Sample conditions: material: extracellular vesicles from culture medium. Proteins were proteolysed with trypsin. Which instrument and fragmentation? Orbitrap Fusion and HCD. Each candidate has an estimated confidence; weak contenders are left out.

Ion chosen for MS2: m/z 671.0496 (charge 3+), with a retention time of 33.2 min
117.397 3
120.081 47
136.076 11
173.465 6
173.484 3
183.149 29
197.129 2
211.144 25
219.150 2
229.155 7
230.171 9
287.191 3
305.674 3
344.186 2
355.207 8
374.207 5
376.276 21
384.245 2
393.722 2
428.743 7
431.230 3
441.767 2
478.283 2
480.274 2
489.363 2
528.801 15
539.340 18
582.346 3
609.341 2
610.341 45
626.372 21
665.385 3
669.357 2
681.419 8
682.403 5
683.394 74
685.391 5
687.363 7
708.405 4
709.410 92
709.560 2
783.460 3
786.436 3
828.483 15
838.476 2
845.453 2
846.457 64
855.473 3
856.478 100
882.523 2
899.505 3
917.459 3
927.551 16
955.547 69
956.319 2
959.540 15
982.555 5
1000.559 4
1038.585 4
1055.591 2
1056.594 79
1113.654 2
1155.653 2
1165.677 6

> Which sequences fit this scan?
1) [+229.1629]-GPPEVFVPLYGSYK[+229.1629] [0.99]

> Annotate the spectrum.
F immonium (120.081); Y immonium (136.076); int. PL-CO (183.149); int. VP (197.129); int. PL (211.144); cleaved tag (230.171); b1 (287.191); int. PLY (374.207); y1 (376.276); b2 (384.245); int. PLYG (431.230); y6++ (480.274); y7++ (528.801); y2 (539.340); a4 (582.346); y3-NH3 (609.341); b4 (610.341); y3 (626.372); y4-H2O (665.385); int. PPEVFV (669.357); a5 (681.419); y4 (683.394); b5 (709.410); a6 (828.483); y5 (846.457); b6 (856.478); a7 (927.551); b7 (955.547); y6 (959.540); y7-H2O (1038.585); y7 (1056.594); y8 (1155.653); b9 (1165.677)